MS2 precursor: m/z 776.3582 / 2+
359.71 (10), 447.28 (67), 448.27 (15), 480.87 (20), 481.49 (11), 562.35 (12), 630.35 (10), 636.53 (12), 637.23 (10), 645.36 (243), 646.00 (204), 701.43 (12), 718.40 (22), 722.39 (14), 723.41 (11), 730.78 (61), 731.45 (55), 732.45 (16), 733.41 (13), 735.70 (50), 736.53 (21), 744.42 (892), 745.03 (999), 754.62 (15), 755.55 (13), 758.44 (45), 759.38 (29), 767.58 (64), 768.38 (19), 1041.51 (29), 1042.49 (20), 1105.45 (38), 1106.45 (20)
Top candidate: M[Oxidation]DLSELERDNTGR (0.90)
Modified residues: oxidation on M1
Chemical formula: C60H102N20O26S
Calculated monoisotopic mass: 1550.6995 Da
Error: +1.5 ppm
Intensity explained: 16%
Backbone bonds with an ion: 4 of 12
Observed mass: 1550.702 Da
Stretches of unproven order: M1-D2, L3-E5, L6-E7, R8-D9, N10-R13
Fragment annotation:
359.71 10 n/a
447.28 67 y4
448.27 15 y4 13C
480.87 20 y8^2
481.49 11 n/a
562.35 12 n/a
630.35 10 n/a
636.53 12 n/a
637.23 10 n/a
645.36 243 y11^2
646.00 204 n/a
701.43 12 n/a
718.40 22 y6
722.39 14 n/a
723.41 11 n/a
730.78 61 n/a
731.45 55 n/a
732.45 16 n/a
733.41 13 n/a
735.70 50 n/a
736.53 21 n/a
744.42 892 n/a
745.03 999 n/a
754.62 15 n/a
755.55 13 n/a
758.44 45 n/a
759.38 29 n/a
767.58 64 precursor-H2O^2
768.38 19 n/a
1041.51 29 n/a
1042.49 20 n/a
1105.45 38 b9
1106.45 20 b9 13C

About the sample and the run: Conditions of this sample: run type: standard; material: synthetic tryptic peptide pool. Instrument and fragmentation method: Orbitrap Fusion ETD, CID. Fragment tolerance: 0.5 m/z. Origin: chemical peptide synthesis.